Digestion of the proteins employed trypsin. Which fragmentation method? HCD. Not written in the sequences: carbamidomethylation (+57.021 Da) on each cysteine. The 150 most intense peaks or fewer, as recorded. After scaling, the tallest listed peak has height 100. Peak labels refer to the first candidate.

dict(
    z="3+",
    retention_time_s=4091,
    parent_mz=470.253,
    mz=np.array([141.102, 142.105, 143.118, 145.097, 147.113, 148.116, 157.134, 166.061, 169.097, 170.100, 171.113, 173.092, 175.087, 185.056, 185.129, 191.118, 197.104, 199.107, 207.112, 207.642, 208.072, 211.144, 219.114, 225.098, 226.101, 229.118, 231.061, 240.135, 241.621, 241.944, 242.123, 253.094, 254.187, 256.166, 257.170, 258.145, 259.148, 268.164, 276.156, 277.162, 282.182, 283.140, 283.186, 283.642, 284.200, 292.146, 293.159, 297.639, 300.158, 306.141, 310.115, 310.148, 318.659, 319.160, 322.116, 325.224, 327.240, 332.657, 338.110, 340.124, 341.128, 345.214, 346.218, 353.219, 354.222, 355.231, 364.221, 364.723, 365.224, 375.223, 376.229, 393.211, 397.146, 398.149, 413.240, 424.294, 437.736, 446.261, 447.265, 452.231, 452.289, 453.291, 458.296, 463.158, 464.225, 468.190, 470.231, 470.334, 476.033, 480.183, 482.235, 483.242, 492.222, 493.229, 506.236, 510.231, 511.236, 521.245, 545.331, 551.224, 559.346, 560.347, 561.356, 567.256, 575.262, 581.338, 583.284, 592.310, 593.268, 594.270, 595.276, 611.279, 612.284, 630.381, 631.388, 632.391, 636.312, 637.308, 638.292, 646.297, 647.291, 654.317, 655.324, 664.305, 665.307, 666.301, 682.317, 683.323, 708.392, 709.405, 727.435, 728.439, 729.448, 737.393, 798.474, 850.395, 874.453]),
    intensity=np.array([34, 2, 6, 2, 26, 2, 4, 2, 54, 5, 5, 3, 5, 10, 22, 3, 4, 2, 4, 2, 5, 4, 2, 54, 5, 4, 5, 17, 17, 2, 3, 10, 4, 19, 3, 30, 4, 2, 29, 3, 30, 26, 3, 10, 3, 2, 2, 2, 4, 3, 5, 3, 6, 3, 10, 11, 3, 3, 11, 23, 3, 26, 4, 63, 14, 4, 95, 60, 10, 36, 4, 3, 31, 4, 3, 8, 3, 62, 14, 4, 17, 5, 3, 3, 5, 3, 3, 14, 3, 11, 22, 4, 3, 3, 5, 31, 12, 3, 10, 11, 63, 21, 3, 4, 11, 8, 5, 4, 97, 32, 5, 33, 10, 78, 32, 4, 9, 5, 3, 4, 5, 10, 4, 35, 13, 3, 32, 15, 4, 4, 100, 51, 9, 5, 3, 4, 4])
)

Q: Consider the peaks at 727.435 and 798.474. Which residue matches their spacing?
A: For a gap of 71.039, the match is alanine (A), with residue mass 71.037.

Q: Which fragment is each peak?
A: 141.10 AP-CO internal | 142.11 AP-CO internal isotope | 143.12 GL-CO internal | 145.10 TA-CO internal | 147.11 y1 | 148.12 y1 isotope | 157.13 AI-CO internal | 169.10 AP internal | 170.10 AP internal isotope | 171.11 GL internal | 173.09 TA internal | 185.13 AI internal | 197.10 a2 | 225.10 b2 | 226.10 b2 isotope | 229.12 VE internal | 240.14 APA internal | 253.09 HD internal | 256.17 AIA internal | 257.17 AIA internal isotope | 258.15 y2-H2O | 259.15 y2-H2O isotope | 276.16 y2 | 277.16 y2 isotope | 282.18 PAI internal | 283.19 PAI internal isotope | 300.16 AVE internal | 306.14 b6^2+ | 310.12 HDG internal | 322.12 b3-H2O | 332.66 b7-H2O^2+ | 340.12 b3 | 341.13 b3 isotope | 353.22 APAI internal | 354.22 APAI internal isotope | 355.23 AIAV internal | 364.22 y7^2+ | 364.72 y7^2+ isotope | 365.22 y7^2+ 2nd isotope | 375.22 y3 | 376.23 y3 isotope | 397.15 b4 | 398.15 b4 isotope | 413.24 IAVE internal | 446.26 y4 | 447.27 y4 isotope | 452.29 PAIAV internal | 453.29 PAIAV internal isotope | 482.24 a5 | 483.24 a5 isotope | 492.22 b5-H2O | 510.23 b5 | 511.24 b5 isotope | 559.35 y5 | 560.35 y5 isotope | 561.36 y5 2nd isotope | 583.28 a6 | 593.27 b6-H2O | 594.27 b6-H2O isotope | 595.28 b6-H2O 2nd isotope | 611.28 b6 | 612.28 b6 isotope | 630.38 y6 | 631.39 y6 isotope | 632.39 y6 2nd isotope | 654.32 a7 | 655.32 a7 isotope | 664.31 b7-H2O | 665.31 b7-H2O isotope | 682.32 b7 | 683.32 b7 isotope | 727.44 y7 | 728.44 y7 isotope | 729.45 y7 2nd isotope | 798.47 y8

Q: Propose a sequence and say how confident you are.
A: SHDGLTAPAIAVEK 99%